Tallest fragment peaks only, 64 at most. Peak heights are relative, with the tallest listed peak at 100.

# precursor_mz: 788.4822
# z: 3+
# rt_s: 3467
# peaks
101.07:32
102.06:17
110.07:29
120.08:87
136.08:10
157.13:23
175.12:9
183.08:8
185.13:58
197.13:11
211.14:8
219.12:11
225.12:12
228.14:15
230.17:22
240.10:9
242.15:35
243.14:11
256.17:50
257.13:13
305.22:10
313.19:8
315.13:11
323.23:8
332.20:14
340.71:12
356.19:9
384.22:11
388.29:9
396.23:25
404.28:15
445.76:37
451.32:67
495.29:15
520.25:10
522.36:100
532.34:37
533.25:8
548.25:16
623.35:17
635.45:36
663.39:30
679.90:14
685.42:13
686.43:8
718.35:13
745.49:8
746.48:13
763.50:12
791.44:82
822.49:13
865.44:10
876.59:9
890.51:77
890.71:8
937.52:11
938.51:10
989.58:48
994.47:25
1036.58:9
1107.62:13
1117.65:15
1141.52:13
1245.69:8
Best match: (+304.21)-VQMQVVQQLEIQLAK(+304.21) - 0.45; (+304.21)-VQMQVVQQLELQLAK(+304.21) - 0.45
The I/L forms fit the peaks equally well.
Neutral mass: 2362.425 Da
Annotated peaks for the leading candidate: 522.36 y2 | 791.44 b4 | 890.51 b5 | 451.32 y1 | 989.58 b6 | 532.34 b2 | 635.45 y3 | 101.07 imm(Q) | 663.39 b3 | 102.06 imm(E) | 404.28 b1 | 1117.65 b7 | 746.48 y4-NH3 | 763.50 y4 | 305.22 tag ion | 356.19 internal-VQQ | 876.59 y5 | 1245.69 b8 | 313.19 internal-QLA | 745.49 y4-H2O

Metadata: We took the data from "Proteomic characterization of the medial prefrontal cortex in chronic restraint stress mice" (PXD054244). The sample was taken from Mus musculus. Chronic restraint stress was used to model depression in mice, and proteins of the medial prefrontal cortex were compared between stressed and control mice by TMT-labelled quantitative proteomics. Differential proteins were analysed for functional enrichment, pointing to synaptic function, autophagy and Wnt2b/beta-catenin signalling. Conditions of this sample: material: medial prefrontal cortex. Digestion was done with trypsin. Instrument: Orbitrap Fusion Lumos.